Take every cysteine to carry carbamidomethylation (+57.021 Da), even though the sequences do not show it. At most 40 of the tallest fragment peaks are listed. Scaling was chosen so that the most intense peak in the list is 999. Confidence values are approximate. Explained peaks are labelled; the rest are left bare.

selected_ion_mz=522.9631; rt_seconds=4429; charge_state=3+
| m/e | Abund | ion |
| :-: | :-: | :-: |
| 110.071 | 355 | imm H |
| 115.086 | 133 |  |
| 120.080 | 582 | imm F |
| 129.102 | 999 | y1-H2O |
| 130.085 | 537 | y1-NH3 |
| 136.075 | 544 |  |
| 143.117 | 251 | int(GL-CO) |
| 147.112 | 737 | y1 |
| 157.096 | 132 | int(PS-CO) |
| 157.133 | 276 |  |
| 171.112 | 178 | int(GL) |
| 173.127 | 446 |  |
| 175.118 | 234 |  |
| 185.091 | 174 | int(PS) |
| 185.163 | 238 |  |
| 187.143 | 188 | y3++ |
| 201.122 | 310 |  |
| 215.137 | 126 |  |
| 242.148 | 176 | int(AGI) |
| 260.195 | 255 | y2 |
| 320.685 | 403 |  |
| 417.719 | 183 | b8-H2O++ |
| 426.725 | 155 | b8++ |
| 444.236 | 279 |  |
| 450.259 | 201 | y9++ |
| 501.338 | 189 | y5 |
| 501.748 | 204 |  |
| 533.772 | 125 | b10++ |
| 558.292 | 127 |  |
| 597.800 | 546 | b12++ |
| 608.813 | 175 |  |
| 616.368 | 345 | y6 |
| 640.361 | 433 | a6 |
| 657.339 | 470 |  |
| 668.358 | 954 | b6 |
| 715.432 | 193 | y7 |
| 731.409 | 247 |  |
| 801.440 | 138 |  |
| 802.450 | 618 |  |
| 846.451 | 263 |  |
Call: GGLRFHPSVN[Deamidated]AGIIK
Certainty: confident
Chemical formula: C71H115N21O19 | Theoretical neutral mass: 1565.8678 Da | Error: -0.2 ppm | Measured neutral mass: 1565.867 Da

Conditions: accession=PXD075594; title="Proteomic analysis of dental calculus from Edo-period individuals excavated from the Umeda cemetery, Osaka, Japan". Sample details: organism: Homo sapiens; material: dental calculus (archaeological). Digestion enzyme: trypsin. Setup: Q Exactive Plus, HCD.